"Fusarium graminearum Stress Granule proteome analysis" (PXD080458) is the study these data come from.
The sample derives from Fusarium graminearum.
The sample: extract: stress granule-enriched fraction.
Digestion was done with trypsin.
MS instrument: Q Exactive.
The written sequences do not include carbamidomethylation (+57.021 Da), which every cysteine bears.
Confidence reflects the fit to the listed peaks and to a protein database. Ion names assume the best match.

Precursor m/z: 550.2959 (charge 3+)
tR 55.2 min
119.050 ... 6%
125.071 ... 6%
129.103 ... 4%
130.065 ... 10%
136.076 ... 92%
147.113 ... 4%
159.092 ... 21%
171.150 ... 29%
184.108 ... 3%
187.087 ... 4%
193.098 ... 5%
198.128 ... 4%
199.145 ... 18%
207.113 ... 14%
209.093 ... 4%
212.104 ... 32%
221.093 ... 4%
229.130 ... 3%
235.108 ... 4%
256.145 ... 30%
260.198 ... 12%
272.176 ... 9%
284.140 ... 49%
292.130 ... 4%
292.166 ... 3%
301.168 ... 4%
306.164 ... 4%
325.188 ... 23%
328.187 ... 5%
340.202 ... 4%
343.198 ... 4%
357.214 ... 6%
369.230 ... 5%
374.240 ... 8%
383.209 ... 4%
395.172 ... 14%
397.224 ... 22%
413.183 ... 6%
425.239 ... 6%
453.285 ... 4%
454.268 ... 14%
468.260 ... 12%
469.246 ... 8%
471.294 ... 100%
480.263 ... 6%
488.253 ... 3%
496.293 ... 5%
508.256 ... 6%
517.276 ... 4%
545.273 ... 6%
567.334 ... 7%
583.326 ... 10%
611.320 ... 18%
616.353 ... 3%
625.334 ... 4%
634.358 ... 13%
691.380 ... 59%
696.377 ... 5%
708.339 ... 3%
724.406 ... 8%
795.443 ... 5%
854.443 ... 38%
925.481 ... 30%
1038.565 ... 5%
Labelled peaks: 147.113: y1 +K; 260.198: y2 +L; 374.240: y3 +N; 471.294: y4 +P; 634.358: y5 +Y; 691.380: y6 +G; 854.443: y7 +Y; 925.481: y8 +A; 1038.565: y9 +I; 517.276: y13^3; 199.145: b2 +VV; 328.187: b3 +E; 425.239: b4 +P; 611.320: b5 +W; 724.406: b6 +I; 795.443: b7 +A; 129.103: y1-H2O; 357.214: y3-NH3; 453.285: y4-H2O; 454.268: y4-NH3; 171.150: a2; 583.326: a5; 184.108: internal-PN-CO; 193.098: internal-YG-CO; 207.113: internal-AY-CO; 212.104: internal-PN; 221.093: internal-YG; 235.108: internal-AY; 256.145: internal-PW-CO; 284.140: internal-PW; 292.130: internal-AYG; 325.188: internal-PNL; 395.172: internal-EPW-H2O; 397.224: internal-PWI; 413.183: internal-EPW; 468.260: internal-PWIA; 488.253: internal-YPNL; 136.076: immonium Y; 159.092: immonium W
Likeliest peptide: VVEPWIAYGYPNLK (confidence 0.99)
PTMs: none; Elemental formula: C81H117N17O20; Monoisotopic mass: 1647.8661 Da; Explained intensity: 85%; Bond coverage: 13 of 13; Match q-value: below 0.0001; Organism: Gibberella zeae; Measured neutral mass: 1647.866 Da